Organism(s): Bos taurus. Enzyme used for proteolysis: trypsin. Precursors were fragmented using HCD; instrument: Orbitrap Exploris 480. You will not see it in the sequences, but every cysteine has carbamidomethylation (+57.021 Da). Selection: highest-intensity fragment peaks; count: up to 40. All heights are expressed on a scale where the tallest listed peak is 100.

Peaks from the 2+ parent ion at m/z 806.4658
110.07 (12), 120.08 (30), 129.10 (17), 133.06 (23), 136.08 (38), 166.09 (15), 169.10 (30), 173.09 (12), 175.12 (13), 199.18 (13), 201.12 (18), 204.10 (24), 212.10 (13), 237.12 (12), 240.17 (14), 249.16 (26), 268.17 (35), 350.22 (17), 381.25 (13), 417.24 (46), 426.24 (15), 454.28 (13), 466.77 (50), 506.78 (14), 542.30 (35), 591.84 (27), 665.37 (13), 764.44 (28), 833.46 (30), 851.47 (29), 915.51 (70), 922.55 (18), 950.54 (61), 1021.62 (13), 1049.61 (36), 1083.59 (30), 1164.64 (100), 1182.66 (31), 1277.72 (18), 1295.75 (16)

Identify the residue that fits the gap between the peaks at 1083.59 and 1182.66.
Taking the difference yields 99.07, in agreement with valine (V), residue mass 99.07.

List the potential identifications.
  VHLPNGSPIPAVLLAN - very strong, 99%

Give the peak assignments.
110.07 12 imm. H
120.08 30 ?
129.10 17 ?
133.06 23 y1+
136.08 38 ?
166.09 15 ?
169.10 30 ?
173.09 12 ?
175.12 13 ?
199.18 13 ?
201.12 18 ?
204.10 24 y2+
212.10 13 ?
237.12 12 ?
240.17 14 ?
249.16 26 ?
268.17 35 internal-PAV
350.22 17 b3+
381.25 13 internal-IPAV
417.24 46 ?
426.24 15 ?
454.28 13 ?
466.77 50 ?
506.78 14 b10++
542.30 35 b11++
591.84 27 b12++
665.37 13 ?
764.44 28 ?
833.46 30 ?
851.47 29 ?
915.51 70 b9+
922.55 18 ?
950.54 61 ?
1021.62 13 ?
1049.61 36 ?
1083.59 30 b11+
1164.64 100 ?
1182.66 31 b12+
1277.72 18 ?
1295.75 16 b13+